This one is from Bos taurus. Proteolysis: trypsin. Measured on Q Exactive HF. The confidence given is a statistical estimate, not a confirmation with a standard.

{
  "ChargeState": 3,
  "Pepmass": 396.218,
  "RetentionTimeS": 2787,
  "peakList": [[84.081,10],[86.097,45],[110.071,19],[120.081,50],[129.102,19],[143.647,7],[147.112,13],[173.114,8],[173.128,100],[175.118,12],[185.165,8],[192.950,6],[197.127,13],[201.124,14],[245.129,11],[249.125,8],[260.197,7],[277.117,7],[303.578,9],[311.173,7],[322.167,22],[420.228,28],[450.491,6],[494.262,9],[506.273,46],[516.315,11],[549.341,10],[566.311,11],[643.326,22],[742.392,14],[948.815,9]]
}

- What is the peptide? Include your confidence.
  1) SIFPVHPSFR: 0.99

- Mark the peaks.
  m/z 175.12: y1
m/z 506.27: y4
m/z 643.33: y5
m/z 322.17: y5++
m/z 742.39: y6
m/z 420.23: y7++
m/z 201.12: b2
m/z 245.13: y4-NH3++
m/z 173.13: a2
m/z 197.13: PV internal
m/z 86.10: Imm-L/I
m/z 110.07: Imm-H
m/z 120.08: Imm-F

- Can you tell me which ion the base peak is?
  The ion at m/z 173.128 is a2, corresponding to the first 2 residues (SI), charge 1+, minus CO.